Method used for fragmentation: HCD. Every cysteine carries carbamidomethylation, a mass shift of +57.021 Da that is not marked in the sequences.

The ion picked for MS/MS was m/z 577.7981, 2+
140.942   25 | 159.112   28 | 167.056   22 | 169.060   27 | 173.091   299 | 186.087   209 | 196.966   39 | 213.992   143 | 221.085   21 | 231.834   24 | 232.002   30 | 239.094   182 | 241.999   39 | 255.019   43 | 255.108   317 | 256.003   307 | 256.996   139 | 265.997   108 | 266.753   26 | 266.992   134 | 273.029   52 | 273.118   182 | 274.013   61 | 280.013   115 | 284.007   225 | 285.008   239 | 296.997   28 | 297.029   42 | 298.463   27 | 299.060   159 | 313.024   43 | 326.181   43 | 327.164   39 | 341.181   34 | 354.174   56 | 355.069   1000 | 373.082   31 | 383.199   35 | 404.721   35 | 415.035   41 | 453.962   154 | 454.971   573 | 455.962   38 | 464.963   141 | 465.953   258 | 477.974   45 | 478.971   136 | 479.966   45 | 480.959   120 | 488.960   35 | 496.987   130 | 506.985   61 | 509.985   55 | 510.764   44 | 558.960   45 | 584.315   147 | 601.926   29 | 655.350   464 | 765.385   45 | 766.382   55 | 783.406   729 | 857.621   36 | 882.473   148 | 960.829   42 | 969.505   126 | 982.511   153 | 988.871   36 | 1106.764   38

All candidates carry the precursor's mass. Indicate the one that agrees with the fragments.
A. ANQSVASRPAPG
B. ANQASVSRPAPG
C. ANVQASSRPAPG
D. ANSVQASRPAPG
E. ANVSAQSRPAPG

D, that is, ANSVQASRPAPG.

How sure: confident, 99%
Interpreted peaks:
mz,ion
173.091,y2 +PG
341.181,y4 +PA
584.315,y6 +SR
655.350,y7 +A
783.406,y8 +Q
882.473,y9 +V
969.505,y10 +S
186.087,b2 +AN
273.118,b3 +S
982.511,b10
766.382,y8-NH3
383.199,y8-H2O++
169.060,b2-NH3
255.108,b3-H2O
354.174,b4-H2O